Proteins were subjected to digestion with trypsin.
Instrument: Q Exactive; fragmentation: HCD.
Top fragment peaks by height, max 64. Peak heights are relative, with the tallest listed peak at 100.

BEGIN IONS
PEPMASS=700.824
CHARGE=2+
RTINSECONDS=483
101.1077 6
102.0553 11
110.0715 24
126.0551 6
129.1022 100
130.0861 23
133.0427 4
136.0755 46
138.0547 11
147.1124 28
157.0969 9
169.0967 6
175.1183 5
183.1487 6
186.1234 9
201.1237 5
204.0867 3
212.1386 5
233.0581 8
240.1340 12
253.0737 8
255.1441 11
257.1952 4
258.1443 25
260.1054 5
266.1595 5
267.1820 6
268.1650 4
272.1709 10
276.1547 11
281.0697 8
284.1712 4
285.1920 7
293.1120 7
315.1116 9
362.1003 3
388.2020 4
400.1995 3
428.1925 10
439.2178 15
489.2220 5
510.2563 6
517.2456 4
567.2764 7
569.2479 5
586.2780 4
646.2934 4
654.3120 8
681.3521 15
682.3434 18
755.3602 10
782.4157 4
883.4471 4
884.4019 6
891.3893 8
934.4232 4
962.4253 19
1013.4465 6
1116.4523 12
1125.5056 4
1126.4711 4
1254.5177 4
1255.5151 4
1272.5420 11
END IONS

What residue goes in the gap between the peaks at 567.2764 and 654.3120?
Measured gap 87.0356 versus residue mass 87.0320: a match to serine (S).

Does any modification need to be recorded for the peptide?
Modifications to report: none.

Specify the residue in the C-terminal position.
That is lysine (K).

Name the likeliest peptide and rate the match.
KGVCEETSGAYEK
Estimated probability: 0.99

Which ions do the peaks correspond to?
- 101.11: a1
- 102.06: imm. E
- 129.10: y1-H2O
- 130.09: y1-NH3
- 136.08: imm. Y
- 147.11: y1
- 157.10: GV internal
- 169.10: b2-NH3
- 186.12: b2
- 233.06: CE internal
- 257.20: a3
- 258.14: y2-H2O
- 260.11: GVC internal
- 267.18: b3-H2O
- 268.17: b3-NH3
- 276.15: y2
- 285.19: b3
- 293.11: YE internal
- 362.10: CEE internal
- 388.20: b4
- 439.22: y3
- 510.26: y4
- 517.25: b5
- 567.28: y5
- 646.29: b6
- 654.31: y6
- 755.36: y7
- 884.40: y8
- 891.39: b9
- 962.43: b10
- 1013.45: y9
- 1116.45: y10
- 1125.51: b11
- 1254.52: b12
- 1255.52: y12-NH3
- 1272.54: y12

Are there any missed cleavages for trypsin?
missed=1; after K1.